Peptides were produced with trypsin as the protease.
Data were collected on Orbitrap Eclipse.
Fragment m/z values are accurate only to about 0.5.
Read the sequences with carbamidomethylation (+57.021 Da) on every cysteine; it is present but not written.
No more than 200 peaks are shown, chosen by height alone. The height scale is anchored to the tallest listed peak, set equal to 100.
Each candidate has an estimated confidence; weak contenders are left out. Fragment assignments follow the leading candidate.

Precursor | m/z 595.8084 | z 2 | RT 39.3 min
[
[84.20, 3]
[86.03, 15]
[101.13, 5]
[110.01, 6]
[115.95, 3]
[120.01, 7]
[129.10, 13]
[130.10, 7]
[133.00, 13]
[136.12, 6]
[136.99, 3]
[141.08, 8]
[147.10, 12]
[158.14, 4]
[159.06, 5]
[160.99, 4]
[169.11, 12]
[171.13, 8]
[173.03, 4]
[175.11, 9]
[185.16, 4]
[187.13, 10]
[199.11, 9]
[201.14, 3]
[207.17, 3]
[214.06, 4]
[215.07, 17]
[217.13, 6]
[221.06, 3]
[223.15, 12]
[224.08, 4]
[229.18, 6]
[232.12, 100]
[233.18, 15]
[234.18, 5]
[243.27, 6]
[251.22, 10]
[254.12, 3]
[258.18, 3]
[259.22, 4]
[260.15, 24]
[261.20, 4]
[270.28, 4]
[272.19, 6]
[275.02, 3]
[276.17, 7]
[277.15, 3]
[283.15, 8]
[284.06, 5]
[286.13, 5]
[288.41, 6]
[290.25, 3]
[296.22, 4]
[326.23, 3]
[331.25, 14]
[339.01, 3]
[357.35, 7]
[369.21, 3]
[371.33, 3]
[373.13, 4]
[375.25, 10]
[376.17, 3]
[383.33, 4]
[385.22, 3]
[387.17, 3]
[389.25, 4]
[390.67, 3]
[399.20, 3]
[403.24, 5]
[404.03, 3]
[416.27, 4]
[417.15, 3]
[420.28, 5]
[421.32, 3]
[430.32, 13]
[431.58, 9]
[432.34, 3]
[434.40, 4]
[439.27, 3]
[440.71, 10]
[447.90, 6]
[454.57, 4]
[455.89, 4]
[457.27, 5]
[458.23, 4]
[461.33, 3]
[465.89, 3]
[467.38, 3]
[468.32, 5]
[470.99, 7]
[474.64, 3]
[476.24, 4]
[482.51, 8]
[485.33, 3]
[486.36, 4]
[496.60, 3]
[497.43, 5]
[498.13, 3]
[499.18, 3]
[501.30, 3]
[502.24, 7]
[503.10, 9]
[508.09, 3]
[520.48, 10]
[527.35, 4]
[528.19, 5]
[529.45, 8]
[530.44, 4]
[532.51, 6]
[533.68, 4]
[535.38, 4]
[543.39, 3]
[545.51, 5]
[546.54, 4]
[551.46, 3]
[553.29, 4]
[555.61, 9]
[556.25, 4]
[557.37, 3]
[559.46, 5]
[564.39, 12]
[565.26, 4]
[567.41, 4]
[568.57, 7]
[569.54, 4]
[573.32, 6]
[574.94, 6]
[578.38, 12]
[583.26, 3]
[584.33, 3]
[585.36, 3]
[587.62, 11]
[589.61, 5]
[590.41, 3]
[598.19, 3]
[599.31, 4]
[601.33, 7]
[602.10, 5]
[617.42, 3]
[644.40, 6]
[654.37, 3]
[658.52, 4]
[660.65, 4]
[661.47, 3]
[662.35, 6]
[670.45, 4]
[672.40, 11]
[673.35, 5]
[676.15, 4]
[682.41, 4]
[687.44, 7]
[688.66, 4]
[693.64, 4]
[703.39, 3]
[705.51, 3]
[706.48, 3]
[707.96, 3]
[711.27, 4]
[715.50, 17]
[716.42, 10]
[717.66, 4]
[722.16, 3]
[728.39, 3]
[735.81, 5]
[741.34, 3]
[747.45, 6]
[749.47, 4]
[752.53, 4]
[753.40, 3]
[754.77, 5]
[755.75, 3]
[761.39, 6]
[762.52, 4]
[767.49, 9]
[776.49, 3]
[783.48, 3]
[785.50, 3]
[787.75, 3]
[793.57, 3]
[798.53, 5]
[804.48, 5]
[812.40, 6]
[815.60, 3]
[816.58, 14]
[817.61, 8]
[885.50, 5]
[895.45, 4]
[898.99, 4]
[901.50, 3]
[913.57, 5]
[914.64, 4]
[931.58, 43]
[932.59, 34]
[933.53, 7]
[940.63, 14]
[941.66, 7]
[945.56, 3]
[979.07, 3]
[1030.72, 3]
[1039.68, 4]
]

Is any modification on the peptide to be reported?
None.

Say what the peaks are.
| m/z | ion |
|---|---|
| 147.10 | y(1) +K |
| 331.25 | y(3) +AI |
| 430.32 | y(4) +V |
| 529.45 | y(5) +V |
| 715.50 | y(7) +GE |
| 816.58 | y(8) +T |
| 931.58 | y(9) +D |
| 375.25 | b(3) +CVD |
| 476.24 | b(4) +T |
| 662.35 | b(6) +GE |
| 761.39 | b(7) +V |
| 129.10 | y(1)-18 |
| 798.53 | y(8)-18 |
| 133.00 | a(1) |
| 232.12 | a(2) |
| 260.15 | b(2) or y(2) |
| 86.03 | immonium L/I |
| 376.17 | b(3) isotope |
| 530.44 | y(5) isotope |
| 716.42 | y(7) isotope |
| 817.61 | y(8) isotope |

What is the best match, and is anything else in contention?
{"CVDTGEVVAIK": "99%"}